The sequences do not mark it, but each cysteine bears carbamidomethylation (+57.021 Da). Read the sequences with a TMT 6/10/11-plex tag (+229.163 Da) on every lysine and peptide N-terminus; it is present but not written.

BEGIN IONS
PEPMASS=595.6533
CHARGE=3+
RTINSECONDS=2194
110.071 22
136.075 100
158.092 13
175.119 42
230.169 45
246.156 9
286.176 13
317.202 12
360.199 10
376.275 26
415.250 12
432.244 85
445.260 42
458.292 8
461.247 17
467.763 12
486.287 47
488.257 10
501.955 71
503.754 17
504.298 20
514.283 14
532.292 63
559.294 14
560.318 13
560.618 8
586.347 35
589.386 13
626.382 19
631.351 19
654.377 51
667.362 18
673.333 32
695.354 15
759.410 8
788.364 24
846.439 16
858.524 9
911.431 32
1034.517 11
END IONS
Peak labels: [(175.12, "y(1)"), (461.25, "y(4)"), (560.32, "y(5)"), (631.35, "y(6)"), (759.41, "y(7)"), (846.44, "y(8)"), (1034.52, "y(10)"), (415.25, "b(2)"), (486.29, "b(3)"), (654.38, "b(5)"), (158.09, "y(1)-NH3"), (458.29, "a(3)"), (626.38, "a(5)"), (230.17, "whole tag")]
Matches:
1) QGAPAPSTSQAVGQTR - 0.99
Monoisotopic mass: 1783.9380 Da; Explained intensity: 31%; Cleavages seen: 10 of 15; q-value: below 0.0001; Taxon: Drosophila melanogaster; Observed mass: 1783.938 Da; Residues the ladder does not order: Q1-G2, P4-A5, S7-T8, G13-T15

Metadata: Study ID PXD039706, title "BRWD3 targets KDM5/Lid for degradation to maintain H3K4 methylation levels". Taxonomy: Drosophila melanogaster. Sample details: material: embryos; time: 18-24 h after egg laying; extract: anti-HA immunoprecipitation; mixed conditions: BRWD3-HA IP and Oregon-R control IP, 3 replicates each. The peptides come from proteins digested with trypsin. Spectra were recorded on Orbitrap Fusion using HCD fragmentation.